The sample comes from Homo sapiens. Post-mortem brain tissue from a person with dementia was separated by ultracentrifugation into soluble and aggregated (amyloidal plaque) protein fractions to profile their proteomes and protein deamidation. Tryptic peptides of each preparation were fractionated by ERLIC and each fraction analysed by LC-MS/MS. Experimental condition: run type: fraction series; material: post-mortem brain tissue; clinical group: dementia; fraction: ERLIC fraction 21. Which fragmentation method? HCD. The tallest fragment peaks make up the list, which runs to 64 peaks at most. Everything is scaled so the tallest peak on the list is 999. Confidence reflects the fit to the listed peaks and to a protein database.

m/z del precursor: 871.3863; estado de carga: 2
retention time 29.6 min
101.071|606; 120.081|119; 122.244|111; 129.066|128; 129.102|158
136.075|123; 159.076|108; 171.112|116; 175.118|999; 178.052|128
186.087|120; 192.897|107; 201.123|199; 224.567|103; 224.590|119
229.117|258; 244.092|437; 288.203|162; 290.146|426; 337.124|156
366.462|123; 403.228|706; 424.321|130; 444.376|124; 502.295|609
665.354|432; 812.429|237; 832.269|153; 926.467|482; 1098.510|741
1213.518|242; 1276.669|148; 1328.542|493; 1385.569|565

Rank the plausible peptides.
IDQGDDGDNFYVIDR, firm

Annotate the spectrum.
101.071 = Imm-Q, 120.081 = Imm-F, 136.075 = Imm-Y, 175.118 = y1, 186.087 = internal QG, 201.123 = a2, 229.117 = b2, 244.092 = internal DQ, 290.146 = y2, 403.228 = y3, 502.295 = y4, 665.354 = y5, 812.429 = y6, 926.467 = y7, 1098.510 = y9, 1213.518 = y10, 1328.542 = y11, 1385.569 = y12

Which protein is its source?
cAMP-dependent protein kinase type II-beta regulatory subunit (PRKAR2B, P31323), residues 182 to 196.

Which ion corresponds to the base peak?
Ion y1 is the peak at m/z 175.118: the last residue (R), charge 1+.

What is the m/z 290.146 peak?
The peak at m/z 290.146 is assigned to y2, which represents the last 2 residues (DR), charge 1+.

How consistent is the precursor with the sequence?
The computed m/z is 871.3868; the error is therefore -0.6 ppm.